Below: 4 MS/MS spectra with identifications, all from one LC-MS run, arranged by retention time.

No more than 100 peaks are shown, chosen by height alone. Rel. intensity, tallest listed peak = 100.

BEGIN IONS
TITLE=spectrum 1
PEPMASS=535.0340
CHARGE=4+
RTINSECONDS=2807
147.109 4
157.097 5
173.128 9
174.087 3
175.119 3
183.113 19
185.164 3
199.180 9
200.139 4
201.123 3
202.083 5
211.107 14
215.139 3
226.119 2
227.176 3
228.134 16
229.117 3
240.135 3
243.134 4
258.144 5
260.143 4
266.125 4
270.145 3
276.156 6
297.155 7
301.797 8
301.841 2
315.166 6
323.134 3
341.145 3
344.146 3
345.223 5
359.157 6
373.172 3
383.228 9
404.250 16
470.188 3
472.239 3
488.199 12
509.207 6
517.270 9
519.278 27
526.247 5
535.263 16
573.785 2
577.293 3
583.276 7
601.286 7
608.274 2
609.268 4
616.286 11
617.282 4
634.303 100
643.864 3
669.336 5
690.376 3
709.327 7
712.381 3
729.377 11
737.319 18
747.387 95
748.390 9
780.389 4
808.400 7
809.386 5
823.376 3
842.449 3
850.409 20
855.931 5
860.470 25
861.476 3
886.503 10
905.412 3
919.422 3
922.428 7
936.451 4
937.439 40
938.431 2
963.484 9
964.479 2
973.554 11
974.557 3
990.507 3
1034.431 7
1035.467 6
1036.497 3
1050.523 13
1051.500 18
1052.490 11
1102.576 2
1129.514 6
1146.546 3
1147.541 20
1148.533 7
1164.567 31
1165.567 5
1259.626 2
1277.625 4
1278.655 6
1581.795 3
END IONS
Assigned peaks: 276.156 is y2 +EK, 404.250 is y3 +K, 519.278 is y4 +D, 260.143 is y4^2, 634.303 is y5 +N[+0.9840], 747.387 is y6 +L, 860.470 is y7 +L, 973.554 is y8 +L, 1581.795 is y13, 228.134 is b2 +LN, 315.166 is b3 +S, 936.451 is b9, 1164.567 is b11 +VE, 258.144 is y2-H2O, 616.286 is y5-H2O, 729.377 is y6-H2O, 842.449 is y7-H2O, 211.107 is b2-NH3, 297.155 is b3-H2O, 919.422 is b9-NH3, 1146.546 is b11-H2O, 1147.541 is b11-NH3, 573.785 is b11-H2O^2, 1259.626 is b12-H2O, 200.139 is a2, 173.128 is internal-SL-CO, 174.087 is internal-NS-CO, 183.113 is internal-SL-H2O, 199.180 is internal-LL-CO, 201.123 is internal-SL, 202.083 is internal-NS, 215.139 is internal-EL-CO, 227.176 is internal-LL, 229.117 is internal-VE, 243.134 is internal-EL, 266.125 is internal-HQ, 344.146 is internal-DVE, 359.157 is internal-N[+0.9840]DK, 373.172 is internal-DKE, 472.239 is internal-LN[+0.9840]DK, 488.199 is internal-N[+0.9840]DKE, 748.390 is y6 iso1, 861.476 is y7 iso1, 974.557 is y8 iso1, 1165.567 is b11 iso1
Candidate sequences:
#1 LNSLGAHQDVELLLN[+0.9840]DKEK | 0.99

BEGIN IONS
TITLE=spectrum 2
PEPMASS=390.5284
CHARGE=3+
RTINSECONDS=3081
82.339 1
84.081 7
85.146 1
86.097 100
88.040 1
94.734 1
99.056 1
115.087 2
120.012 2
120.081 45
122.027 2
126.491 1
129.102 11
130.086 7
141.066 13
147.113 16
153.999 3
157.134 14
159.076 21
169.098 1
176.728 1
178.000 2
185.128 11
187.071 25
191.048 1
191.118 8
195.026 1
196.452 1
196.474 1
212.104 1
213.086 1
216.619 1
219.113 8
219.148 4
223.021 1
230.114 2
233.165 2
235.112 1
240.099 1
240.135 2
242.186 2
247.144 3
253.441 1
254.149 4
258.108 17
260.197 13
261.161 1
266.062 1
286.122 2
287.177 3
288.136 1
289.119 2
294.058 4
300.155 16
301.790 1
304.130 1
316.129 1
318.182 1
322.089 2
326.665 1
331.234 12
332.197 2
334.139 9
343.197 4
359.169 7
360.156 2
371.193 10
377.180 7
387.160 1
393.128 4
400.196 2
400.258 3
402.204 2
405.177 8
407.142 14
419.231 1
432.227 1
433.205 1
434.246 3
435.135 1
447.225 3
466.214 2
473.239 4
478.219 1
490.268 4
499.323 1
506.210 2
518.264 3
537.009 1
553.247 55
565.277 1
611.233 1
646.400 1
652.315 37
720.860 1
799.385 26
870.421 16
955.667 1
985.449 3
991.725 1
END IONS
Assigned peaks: 147.113 is y1 +K, 260.197 is y2 +L, 331.234 is y3 +A, 553.247 is y4 +C[+119.0041], 652.315 is y5 +V, 326.665 is y5^2, 799.385 is y6 +F, 400.196 is y6^2, 870.421 is y7 +A, 985.449 is y8 +D, 185.128 is b2 +IA, 300.155 is b3 +D, 371.193 is b4 +A, 518.264 is b5 +F, 129.102 is y1-H2O, 130.086 is y1-NH3, 242.186 is y2-H2O, 157.134 is a2, 343.197 is a4, 490.268 is a5, 159.076 is internal-AD-CO, 187.071 is internal-AD, 191.118 is internal-AF-CO, 219.113 is internal-AF, 219.148 is internal-FV-CO, 247.144 is internal-FV, 258.108 is internal-ADA, 266.062 is internal-C[+119.0041]A-CO, 294.058 is internal-C[+119.0041]A, 318.182 is internal-AFV, 322.089 is internal-VC[+119.0041], 334.139 is internal-DAF, 393.128 is internal-VC[+119.0041]A, 405.177 is internal-ADAF, 407.142 is internal-C[+119.0041]AL, 433.205 is internal-DAFV, 506.210 is internal-VC[+119.0041]AL, 84.081 is immonium K-NH3, 86.097 is immonium L/I, 88.040 is immonium D, 120.081 is immonium F
Candidate sequences:
#1 IADAFVC[+119.0041]ALK | 0.90

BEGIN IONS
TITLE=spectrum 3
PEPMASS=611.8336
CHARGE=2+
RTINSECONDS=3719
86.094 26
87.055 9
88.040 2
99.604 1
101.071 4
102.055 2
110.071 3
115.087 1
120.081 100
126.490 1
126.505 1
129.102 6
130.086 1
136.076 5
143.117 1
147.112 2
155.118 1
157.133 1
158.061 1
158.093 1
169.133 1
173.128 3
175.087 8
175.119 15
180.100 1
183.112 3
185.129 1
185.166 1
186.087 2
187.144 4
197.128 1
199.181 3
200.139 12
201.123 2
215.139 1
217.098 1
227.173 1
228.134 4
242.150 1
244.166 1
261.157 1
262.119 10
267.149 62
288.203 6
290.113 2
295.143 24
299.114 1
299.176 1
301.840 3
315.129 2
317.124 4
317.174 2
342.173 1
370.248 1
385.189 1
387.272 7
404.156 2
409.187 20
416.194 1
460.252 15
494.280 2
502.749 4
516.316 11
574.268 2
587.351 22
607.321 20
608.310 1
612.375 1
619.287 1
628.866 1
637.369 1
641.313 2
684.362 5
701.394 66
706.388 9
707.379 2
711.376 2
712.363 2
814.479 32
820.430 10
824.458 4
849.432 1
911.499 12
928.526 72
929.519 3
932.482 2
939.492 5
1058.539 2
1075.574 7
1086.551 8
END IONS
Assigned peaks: 175.119 is y1 +R, 288.203 is y2 +I, 387.272 is y3 +V, 516.316 is y4 +E, 587.351 is y5 +A, 701.394 is y6 +N, 814.479 is y7 +I, 928.526 is y8 +N, 295.143 is b2 +FF, 409.187 is b3 +N, 158.093 is y1-NH3, 370.248 is y3-NH3, 684.362 is y6-NH3, 911.499 is y8-NH3, 619.287 is b5-NH3, 267.149 is a2, 186.087 is internal-NA, 200.139 is internal-NI-CO, 228.134 is internal-NI, 262.119 is internal-FN, 315.129 is internal-NAE, 86.094 is immonium L/I, 87.055 is immonium N, 102.055 is immonium E, 120.081 is immonium F
Candidate sequences:
#1 FFNINAEVIR | 0.99

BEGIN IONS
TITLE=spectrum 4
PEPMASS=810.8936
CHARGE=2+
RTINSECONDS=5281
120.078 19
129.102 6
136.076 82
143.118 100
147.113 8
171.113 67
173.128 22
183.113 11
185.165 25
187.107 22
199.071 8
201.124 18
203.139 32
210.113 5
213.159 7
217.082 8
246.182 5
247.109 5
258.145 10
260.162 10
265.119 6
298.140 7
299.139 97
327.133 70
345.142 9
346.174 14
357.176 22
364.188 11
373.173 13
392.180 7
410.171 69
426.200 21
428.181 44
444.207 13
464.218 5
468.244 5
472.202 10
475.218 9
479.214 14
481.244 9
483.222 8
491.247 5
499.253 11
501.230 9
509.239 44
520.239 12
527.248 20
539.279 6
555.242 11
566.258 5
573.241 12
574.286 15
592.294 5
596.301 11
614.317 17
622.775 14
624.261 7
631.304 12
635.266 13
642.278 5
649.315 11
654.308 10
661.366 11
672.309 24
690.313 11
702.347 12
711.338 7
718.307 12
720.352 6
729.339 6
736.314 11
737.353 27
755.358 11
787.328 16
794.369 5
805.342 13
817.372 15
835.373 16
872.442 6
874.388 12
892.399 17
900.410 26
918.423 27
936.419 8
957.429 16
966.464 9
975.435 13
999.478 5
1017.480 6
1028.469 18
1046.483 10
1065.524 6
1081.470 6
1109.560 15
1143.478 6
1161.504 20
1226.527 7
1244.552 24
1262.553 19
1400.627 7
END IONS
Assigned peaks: 203.139 is y2 +IA, 260.162 is y3 +G, 327.133 is b2 +YY, 428.181 is b3 +T, 527.248 is b4 +V, 690.313 is b5 +Y, 805.342 is b6 +D, 918.423 is b7 +L, 975.435 is b8 +G, 1046.483 is b9 +A, 1161.504 is b10 +D, 1262.553 is b11 +T, 410.171 is b3-H2O, 509.239 is b4-H2O, 672.309 is b5-H2O, 787.328 is b6-H2O, 900.410 is b7-H2O, 957.429 is b8-H2O, 1028.469 is b9-H2O, 1244.552 is b11-H2O, 1400.627 is b13-H2O, 299.139 is a2, 499.253 is a4, 143.118 is internal-LG-CO, 171.113 is internal-LG, 173.128 is internal-TV-CO, 183.113 is internal-TV-H2O, 199.071 is internal-DT-H2O, 201.124 is internal-TV, 217.082 is internal-DT, 247.109 is internal-YT-H2O, 258.145 is internal-TVG, 265.119 is internal-YT, 345.142 is internal-GADT, 346.174 is internal-YTV-H2O, 357.176 is internal-DLGA, 364.188 is internal-YTV, 373.173 is internal-DTVG, 392.180 is internal-YDL, 479.214 is internal-TVYD, 491.247 is internal-VYDL, 136.076 is immonium Y
Candidate sequences:
#1 YYTVYDLGADTVGIA | 0.99

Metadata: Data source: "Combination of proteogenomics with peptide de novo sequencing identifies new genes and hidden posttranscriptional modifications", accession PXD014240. Taxonomy: Sordaria macrospora. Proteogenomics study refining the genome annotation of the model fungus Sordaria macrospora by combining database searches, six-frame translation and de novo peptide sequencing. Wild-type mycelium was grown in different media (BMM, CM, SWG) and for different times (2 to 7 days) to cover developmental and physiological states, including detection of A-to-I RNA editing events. Recorded for this sample: strain: R19027 (wild type); genotype: wild type; genome: PRJNA391581; material: mycelium; time: 7 days; medium: BMM liquid medium; method: trypsin digestion, pH 8. enzyme=trypsin.